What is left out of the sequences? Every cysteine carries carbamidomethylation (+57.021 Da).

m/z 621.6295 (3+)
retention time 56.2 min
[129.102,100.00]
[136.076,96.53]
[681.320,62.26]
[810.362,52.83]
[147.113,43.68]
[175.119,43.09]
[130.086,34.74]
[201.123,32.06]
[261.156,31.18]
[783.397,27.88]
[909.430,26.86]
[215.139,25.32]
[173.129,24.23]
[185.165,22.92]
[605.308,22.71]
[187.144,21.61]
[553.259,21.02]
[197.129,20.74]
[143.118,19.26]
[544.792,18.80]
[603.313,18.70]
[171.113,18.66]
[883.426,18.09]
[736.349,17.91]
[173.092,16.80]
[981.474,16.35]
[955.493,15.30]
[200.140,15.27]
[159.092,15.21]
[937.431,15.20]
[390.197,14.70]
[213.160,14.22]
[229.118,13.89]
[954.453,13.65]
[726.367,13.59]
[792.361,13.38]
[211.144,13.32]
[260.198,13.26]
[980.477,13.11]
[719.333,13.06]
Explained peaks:
147.113: y1 +K
261.156: y2 +N
390.197: y3 +E
553.259: y4 +Y
681.320: y6 +GA
810.362: y7 +E
909.430: y8 +V
980.477: y9 +A
954.453: b9
129.102: y1-18
130.086: y1-17
792.361: y7-18
937.431: b9-17
143.118: AV-28 internal
171.113: AV internal
201.123: VE-28 internal
229.118: VE internal
136.076: imm Y
Plausible peptides:
1. QKYGGMFAAVEGAYENK (99%)
Mods: none; Chemical formula: C83H123N21O26S; Theoretical neutral mass: 1861.8669 Da; Precursor error: -0.1 ppm; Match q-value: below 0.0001; Precursor neutral mass: 1861.867 Da; Order taken from the database: Q1-A8, G12-A13

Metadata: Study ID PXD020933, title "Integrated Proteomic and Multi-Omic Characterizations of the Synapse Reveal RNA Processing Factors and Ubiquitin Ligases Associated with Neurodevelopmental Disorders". Species listed for the study: Homo sapiens and Mus musculus. Conditions of this sample: strain: hiPSC-derived induced neurons; material: induced neurons; time: 3 weeks; extract: postsynaptic density fraction. Enzyme used for proteolysis: trypsin. Acquisition: HCD on Q Exactive.